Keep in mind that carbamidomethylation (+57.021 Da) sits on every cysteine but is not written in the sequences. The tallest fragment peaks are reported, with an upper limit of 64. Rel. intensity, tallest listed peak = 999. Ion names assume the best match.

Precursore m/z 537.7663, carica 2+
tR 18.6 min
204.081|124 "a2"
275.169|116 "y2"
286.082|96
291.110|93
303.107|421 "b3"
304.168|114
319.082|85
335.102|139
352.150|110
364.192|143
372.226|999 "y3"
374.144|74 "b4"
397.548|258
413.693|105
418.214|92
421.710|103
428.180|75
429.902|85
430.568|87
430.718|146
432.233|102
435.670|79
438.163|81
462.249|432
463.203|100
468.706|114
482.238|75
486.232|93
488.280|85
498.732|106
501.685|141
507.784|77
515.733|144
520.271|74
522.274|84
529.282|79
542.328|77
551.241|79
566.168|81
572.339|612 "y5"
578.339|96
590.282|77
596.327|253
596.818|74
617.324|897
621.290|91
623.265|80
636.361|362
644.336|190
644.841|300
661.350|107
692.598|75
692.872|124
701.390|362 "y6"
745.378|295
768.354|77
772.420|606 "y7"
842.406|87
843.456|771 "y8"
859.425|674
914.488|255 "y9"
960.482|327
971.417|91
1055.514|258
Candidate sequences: {"CAAAELSPQK": 0.99}
Molecular formula: C44H75N13O16S | Mass error: +0.5 ppm | Explained intensity: 34% | Backbone bonds with an ion: 7 of 9 | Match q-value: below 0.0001 | Protein match: D-xylose 1-dehydrogenase (CCNA_00092, A0A0H3C5X9) | Residues: 167-176
Probably co-isolated: LTNQELAER [z=2] - y4 488.280, y5 617.324, y6 745.378, y7 859.425

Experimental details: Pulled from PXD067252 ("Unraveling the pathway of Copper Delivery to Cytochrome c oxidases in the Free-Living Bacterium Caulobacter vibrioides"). The sample is from Caulobacter vibrioides NA1000. Recorded for this sample: strain: NA1000; material: whole cells. Protease: trypsin. Mass spectrometer: timsTOF Pro.